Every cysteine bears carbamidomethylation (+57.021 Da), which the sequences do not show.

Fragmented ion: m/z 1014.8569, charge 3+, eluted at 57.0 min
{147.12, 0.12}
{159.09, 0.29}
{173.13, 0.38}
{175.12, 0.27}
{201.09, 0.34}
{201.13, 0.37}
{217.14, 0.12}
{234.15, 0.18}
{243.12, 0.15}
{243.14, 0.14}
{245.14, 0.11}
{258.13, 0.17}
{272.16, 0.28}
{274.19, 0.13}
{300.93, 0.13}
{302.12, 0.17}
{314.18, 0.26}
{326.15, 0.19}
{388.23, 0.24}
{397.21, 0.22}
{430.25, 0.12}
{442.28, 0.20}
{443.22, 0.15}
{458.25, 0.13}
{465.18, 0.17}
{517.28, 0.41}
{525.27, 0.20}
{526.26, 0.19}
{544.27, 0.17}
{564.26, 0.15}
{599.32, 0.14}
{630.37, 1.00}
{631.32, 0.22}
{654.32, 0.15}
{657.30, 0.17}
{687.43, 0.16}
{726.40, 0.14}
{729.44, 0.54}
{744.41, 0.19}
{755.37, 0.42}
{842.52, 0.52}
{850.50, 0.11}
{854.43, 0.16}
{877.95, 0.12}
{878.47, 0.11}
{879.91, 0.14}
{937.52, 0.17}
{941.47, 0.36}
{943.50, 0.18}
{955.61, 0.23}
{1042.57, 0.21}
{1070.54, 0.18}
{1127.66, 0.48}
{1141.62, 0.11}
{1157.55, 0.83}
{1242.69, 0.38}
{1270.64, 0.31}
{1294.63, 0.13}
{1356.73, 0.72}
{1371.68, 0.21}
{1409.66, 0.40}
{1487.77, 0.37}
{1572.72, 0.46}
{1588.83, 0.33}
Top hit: IMTGDLLGTQGATAVNQTISESVTEQYSK
Reliability: 99%
Modified residues: none
Mass error: +20.5 ppm
Backbone bonds with an ion: 14 of 28
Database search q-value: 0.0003
Neutral mass: 3041.549 Da
Order not fixed by the main ion series: I1-M2, T3-L6, G8-Q17, S20-E21
Matched peaks:
{147.12, 0.12} y1
{159.09, 0.29} ?
{173.13, 0.38} ?
{175.12, 0.27} ?
{201.09, 0.34} ?
{201.13, 0.37} ?
{217.14, 0.12} a2
{234.15, 0.18} y2
{243.12, 0.15} ?
{243.14, 0.14} ?
{245.14, 0.11} b2
{258.13, 0.17} ?
{272.16, 0.28} LGT internal
{274.19, 0.13} ?
{300.93, 0.13} ?
{302.12, 0.17} ?
{314.18, 0.26} ?
{326.15, 0.19} ?
{388.23, 0.24} ?
{397.21, 0.22} y3
{430.25, 0.12} ?
{442.28, 0.20} ?
{443.22, 0.15} ?
{458.25, 0.13} ?
{465.18, 0.17} ?
{517.28, 0.41} ?
{525.27, 0.20} y4
{526.26, 0.19} ?
{544.27, 0.17} ?
{564.26, 0.15} ?
{599.32, 0.14} ?
{630.37, 1.00} ?
{631.32, 0.22} b6
{654.32, 0.15} y5
{657.30, 0.17} ?
{687.43, 0.16} ?
{726.40, 0.14} b7-H2O
{729.44, 0.54} ?
{744.41, 0.19} b7
{755.37, 0.42} y6
{842.52, 0.52} ?
{850.50, 0.11} ?
{854.43, 0.16} y7
{877.95, 0.12} ?
{878.47, 0.11} ?
{879.91, 0.14} ?
{937.52, 0.17} ?
{941.47, 0.36} y8
{943.50, 0.18} ?
{955.61, 0.23} ?
{1042.57, 0.21} ?
{1070.54, 0.18} b11-NH3
{1127.66, 0.48} ?
{1141.62, 0.11} ?
{1157.55, 0.83} y10
{1242.69, 0.38} ?
{1270.64, 0.31} y11
{1294.63, 0.13} ?
{1356.73, 0.72} ?
{1371.68, 0.21} y12
{1409.66, 0.40} ?
{1487.77, 0.37} ?
{1572.72, 0.46} ?
{1588.83, 0.33} ?

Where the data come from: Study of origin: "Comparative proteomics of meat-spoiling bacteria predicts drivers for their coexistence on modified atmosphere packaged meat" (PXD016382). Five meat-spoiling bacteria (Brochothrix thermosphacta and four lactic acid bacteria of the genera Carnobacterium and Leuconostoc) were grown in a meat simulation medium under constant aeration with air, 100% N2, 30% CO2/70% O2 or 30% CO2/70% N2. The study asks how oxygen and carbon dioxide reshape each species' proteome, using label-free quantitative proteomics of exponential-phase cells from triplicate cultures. Experimental condition: material: bacterial cells; medium: meat simulation medium; time: exponential growth phase. Proteolysis: trypsin. Recorded with HCD fragmentation (instrument: Q Exactive HF-X).